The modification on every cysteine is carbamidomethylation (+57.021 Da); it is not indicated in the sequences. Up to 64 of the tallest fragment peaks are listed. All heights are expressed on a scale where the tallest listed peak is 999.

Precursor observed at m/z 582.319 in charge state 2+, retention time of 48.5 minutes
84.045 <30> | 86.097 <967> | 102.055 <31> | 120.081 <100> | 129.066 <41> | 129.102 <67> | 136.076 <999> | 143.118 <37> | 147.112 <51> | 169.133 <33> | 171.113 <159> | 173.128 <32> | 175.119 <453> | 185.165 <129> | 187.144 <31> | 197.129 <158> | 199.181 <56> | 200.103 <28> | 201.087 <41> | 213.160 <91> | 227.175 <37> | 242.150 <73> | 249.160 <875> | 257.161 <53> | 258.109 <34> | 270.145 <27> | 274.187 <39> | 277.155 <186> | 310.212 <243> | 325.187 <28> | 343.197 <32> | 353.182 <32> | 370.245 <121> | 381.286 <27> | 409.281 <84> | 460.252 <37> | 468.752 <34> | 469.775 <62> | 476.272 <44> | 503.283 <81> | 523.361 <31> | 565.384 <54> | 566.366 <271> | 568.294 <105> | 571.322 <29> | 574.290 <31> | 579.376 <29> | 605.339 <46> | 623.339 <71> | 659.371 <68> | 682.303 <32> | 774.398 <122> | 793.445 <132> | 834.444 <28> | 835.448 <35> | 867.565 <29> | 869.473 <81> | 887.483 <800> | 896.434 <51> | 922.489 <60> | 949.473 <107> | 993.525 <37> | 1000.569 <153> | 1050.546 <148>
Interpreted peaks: {"y1": 147.112, "y4": 476.272, "y5": 623.339, "y7": 793.445, "y8": 922.489, "y9": 993.525, "y10": 1050.546, "b2": 171.113, "b3": 242.150, "y1-18": 129.102, "b4-18": 353.182, "a2": 143.118, "internal-GAE": 258.109, "E-18 immonium": 84.045, "L/I immonium": 86.097, "E immonium": 102.055, "F immonium": 120.081}
Interpretation: LGAEGIFSLEK
Certainty: confident
Other contenders: n/a
Modified residues: none; Formula: C53H86N12O17; Monoisotopic mass: 1162.6234 Da; Matched intensity: 25%

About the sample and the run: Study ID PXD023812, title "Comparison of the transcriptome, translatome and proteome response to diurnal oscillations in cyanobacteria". Sample organism: Synechocystis sp. PCC 6803 substr. GT-I. The digest was prepared with trypsin. Setup: Q Exactive HF, HCD.